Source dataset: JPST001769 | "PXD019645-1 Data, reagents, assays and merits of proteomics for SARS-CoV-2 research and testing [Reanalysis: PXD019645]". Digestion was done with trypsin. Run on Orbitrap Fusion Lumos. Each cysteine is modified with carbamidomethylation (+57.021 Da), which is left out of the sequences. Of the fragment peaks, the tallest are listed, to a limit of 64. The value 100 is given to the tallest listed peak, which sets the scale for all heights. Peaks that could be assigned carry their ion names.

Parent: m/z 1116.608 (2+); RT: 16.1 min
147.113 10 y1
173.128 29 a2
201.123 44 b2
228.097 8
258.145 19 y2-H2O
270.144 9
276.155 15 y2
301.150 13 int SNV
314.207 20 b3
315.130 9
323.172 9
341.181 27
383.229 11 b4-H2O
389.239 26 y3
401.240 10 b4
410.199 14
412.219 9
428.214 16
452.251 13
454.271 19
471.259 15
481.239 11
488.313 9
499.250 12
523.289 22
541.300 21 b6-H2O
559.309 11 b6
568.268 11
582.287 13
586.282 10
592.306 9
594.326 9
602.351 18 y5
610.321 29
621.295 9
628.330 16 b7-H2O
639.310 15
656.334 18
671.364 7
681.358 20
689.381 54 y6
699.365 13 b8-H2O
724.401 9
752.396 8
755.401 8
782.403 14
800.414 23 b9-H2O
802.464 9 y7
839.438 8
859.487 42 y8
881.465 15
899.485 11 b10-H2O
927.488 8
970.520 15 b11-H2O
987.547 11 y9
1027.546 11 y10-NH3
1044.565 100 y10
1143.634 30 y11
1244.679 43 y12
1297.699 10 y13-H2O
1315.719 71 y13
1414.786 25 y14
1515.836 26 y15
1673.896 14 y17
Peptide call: SILSSASATVATVGQGISNVIEK
Confidence: medium
Also possible: SLLSSASATVATVGQGISNVIEK, very low
I/L variants: identical fragment masses.
Precursor neutral mass: 2231.201 Da